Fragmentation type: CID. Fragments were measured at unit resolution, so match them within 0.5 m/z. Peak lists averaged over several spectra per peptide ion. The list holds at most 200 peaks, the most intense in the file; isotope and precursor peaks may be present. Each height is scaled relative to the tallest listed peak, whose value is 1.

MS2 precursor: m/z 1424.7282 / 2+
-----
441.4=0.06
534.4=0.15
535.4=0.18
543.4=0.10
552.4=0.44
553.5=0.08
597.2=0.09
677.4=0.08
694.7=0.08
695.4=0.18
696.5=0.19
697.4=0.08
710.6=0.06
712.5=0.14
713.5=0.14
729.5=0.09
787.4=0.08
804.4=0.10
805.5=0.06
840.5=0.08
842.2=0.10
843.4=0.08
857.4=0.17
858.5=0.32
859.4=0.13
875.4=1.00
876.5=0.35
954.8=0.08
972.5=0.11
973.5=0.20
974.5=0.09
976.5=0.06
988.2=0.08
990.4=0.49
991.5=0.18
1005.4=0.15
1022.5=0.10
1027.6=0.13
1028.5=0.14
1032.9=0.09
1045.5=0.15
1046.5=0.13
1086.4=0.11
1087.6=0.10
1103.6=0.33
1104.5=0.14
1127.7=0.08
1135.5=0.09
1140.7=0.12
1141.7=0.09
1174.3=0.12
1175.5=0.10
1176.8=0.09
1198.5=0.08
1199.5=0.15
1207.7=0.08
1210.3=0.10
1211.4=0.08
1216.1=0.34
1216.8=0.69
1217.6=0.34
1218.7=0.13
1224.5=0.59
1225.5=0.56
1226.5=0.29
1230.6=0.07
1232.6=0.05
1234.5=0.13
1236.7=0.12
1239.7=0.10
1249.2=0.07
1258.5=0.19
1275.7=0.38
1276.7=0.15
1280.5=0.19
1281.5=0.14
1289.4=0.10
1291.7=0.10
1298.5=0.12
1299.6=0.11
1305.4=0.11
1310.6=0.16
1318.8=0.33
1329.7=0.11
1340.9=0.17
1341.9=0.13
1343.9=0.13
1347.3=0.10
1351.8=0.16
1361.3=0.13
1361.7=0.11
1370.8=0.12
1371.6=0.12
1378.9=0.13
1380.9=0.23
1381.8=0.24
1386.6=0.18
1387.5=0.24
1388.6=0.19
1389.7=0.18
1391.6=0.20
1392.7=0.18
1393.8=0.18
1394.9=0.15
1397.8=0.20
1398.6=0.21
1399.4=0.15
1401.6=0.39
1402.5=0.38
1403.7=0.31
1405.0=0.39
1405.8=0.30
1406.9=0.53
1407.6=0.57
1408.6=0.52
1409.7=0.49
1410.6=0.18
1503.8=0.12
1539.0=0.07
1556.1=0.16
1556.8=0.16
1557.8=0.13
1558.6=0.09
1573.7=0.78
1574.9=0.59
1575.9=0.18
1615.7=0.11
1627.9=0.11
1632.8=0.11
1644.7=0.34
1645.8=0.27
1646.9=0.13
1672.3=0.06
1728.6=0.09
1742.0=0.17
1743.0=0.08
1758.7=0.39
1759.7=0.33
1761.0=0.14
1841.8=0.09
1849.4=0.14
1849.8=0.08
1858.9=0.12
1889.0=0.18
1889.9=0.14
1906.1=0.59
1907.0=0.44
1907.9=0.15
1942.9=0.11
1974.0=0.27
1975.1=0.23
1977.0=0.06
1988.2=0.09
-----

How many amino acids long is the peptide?
Residue count: 25.

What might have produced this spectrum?
- IVSTPAFQVFNAFPILLDYC[+57.0215]PGNHK, secure

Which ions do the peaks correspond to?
[(552.4, "y5"), (553.5, "y5+i"), (712.5, "y6"), (787.4, "y13²⁺"), (857.4, "y7-H2O"), (875.4, "y7"), (876.5, "y7+i"), (990.4, "y8"), (991.5, "y8+i"), (1103.6, "y9"), (1104.5, "y9+i"), (1140.7, "y19²⁺"), (1216.8, "y10"), (1224.5, "y21²⁺"), (1275.7, "b12"), (1276.7, "b12+i"), (1318.8, "y23²⁺"), (1329.7, "y11"), (1556.8, "y13-NH3"), (1557.8, "y13-NH3+i"), (1573.7, "y13"), (1632.8, "b15"), (1644.7, "y14"), (1645.8, "y14+i"), (1758.7, "y15"), (1759.7, "y15+i"), (1858.9, "b17"), (1906.1, "y16"), (1907.0, "y16+i"), (1974.0, "b18"), (1975.1, "b18+i")]

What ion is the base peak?
The annotation at m/z 875.4 is y7, which stands for the last 7 residues (YCPGNHK), charge 1+.

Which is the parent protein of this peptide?
Cytochrome P450 2C12, female-specific (Cyp2c12, P11510), residues 207 to 231.

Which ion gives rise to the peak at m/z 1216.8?
Ion: y10. m/z: 1216.8. Corresponds to the last 10 residues (LLDYCPGNHK), charge 1+.